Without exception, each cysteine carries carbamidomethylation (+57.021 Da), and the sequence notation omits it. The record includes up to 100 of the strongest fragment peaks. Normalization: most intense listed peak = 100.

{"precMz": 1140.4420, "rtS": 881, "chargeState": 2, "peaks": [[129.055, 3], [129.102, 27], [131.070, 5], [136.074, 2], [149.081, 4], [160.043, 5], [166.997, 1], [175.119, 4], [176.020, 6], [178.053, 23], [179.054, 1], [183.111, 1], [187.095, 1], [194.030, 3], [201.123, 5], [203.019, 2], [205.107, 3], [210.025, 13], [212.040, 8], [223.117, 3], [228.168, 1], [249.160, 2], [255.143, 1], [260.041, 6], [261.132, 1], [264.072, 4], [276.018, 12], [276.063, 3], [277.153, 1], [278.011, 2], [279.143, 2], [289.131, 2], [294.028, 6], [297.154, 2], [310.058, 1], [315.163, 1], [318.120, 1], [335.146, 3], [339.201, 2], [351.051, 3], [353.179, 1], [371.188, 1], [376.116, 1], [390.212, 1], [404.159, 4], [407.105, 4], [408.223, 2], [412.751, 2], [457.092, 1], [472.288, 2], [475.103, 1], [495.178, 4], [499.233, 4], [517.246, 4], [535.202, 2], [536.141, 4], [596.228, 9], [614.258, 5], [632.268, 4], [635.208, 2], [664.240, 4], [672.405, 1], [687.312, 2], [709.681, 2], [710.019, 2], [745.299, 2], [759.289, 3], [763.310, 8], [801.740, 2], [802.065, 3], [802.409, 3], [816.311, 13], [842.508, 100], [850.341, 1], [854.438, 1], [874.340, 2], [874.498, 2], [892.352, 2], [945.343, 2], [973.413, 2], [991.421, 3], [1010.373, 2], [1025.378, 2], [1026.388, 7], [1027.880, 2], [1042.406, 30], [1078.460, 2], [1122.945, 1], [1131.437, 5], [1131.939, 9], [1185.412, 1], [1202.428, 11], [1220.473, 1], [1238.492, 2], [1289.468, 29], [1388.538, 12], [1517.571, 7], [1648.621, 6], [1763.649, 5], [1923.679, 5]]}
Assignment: EVKCDMEVSCPEGYTCCR
Match confidence: 99%
Competing matches: -
Modifications: only the fixed ones
Formula: C89H142N26O34S5
Theoretical neutral mass: 2278.8785 Da
Precursor error: -4.0 ppm
Backbone bonds with an ion: 15 of 17
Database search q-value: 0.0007
Protein's organism: Mus musculus
Precursor neutral mass: 2278.869 Da
Residues the ladder does not order: E1-V2, P11-E12
Fragment ions: y8 (1042.406), y10 (1289.468), y6 (816.311), y11 (1388.538), y9 (1202.428), precursor-NH3++ (1131.939), y4 (596.228), b6 (763.310), y12 (1517.571), y16++ (1026.388), y13 (1648.621), precursor-H2O++ (1131.437), y15 (1923.679), b5-H2O (614.258), y14 (1763.649), a2 (201.123), b4 (517.246), b5 (632.268), y3 (495.178), y1 (175.119), internal-CDM (407.105), internal-KCD (404.159), b4-H2O (499.233), b8 (991.421), y2 (335.146), internal-CD (276.063), y5 (759.289), b8-H2O (973.413), internal-KCDM (535.202), b3-H2O (339.201), y8-NH3 (1025.378), b7 (892.352), b7-H2O (874.340), b6-H2O (745.299), b10 (1238.492), imm. Y (136.074), b9 (1078.460), internal-KC (289.131), internal-VK (228.168), b10-H2O (1220.473), internal-DME (376.116), y2-NH3 (318.120), y9-NH3 (1185.412)

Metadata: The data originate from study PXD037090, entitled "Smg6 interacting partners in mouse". Source species: Mus musculus. Experimental condition: material: testis lysate; treatment: immunoprecipitation with anti-SMG6. Digested with trypsin. The fragmentation method was HCD, and the measurements were made on LTQ Orbitrap Elite.